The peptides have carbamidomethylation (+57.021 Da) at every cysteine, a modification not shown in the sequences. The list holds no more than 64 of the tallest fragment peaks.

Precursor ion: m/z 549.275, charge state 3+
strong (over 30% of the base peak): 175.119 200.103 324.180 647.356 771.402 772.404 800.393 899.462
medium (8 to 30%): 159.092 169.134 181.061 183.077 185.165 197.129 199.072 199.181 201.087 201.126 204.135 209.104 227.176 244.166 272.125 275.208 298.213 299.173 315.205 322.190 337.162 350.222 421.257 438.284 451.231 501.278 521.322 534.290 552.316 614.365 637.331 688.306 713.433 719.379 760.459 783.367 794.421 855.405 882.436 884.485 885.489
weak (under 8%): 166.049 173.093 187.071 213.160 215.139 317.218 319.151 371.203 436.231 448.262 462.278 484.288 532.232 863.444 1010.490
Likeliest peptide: IVQAEGEAEAAEMLGK [0.90]
Molecular formula: C69H116N18O26S; Intensity explained: 6%; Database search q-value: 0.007; Source protein: Prohibitin (693108, Q2F5N1)
Ion assignments:
mz,ion
185.165,a2
204.135,y2
451.231,y9-H2O 2+
719.379,y7
448.262,y4
317.218,y3
213.160,b2
Probably co-isolated: RVDITADIILSGDKK, charge 3, m/z 548.65; its peaks: y2 275.208, b3 371.203, b4 484.288, y5 534.290, y7 760.459, b7 771.402, b8 884.485

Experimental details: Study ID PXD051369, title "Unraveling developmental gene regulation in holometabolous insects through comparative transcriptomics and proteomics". The specimen is from Bombyx mori. Sample details: material: whole animal; time: egg, freshly laid (white); stage: egg. The digest was prepared with trypsin. Peptides were fragmented with HCD and the spectra were recorded on Orbitrap Exploris 480.